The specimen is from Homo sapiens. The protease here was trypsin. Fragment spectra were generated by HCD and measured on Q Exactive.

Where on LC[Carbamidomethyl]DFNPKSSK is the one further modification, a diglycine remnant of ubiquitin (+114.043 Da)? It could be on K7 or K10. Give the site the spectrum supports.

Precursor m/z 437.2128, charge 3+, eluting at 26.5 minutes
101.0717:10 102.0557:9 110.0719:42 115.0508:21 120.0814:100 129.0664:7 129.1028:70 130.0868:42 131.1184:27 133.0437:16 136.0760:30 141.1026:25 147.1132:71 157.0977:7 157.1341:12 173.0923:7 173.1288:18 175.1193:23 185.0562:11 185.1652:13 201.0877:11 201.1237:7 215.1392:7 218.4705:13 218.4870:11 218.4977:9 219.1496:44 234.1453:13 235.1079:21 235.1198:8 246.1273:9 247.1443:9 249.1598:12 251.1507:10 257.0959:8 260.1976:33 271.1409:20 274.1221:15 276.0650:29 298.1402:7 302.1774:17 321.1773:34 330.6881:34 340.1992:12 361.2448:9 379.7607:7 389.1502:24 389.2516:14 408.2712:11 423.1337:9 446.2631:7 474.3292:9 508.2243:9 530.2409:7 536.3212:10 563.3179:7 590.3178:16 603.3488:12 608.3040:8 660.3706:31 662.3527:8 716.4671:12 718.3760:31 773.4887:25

Supporting ion data: y1 at 147.1132, y2 at 234.1453 and y3 at 321.1773. Fit: K7, not K10. Localized to K7: LC[Carbamidomethyl]DFNPK[GG]SSK.

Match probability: 99%
Explained peaks:
147.1132	y1
234.1453	y2
321.1773	y3
563.3179	y4
660.3706	y5
330.6881	y5^2
274.1221	b2
389.1502	b3
129.1028	y1-H2O
130.0868	y1-NH3
246.1273	a2
423.1337	C[Carbamidomethyl]DF internal
120.0814	F immonium
133.0437	C(cam) immonium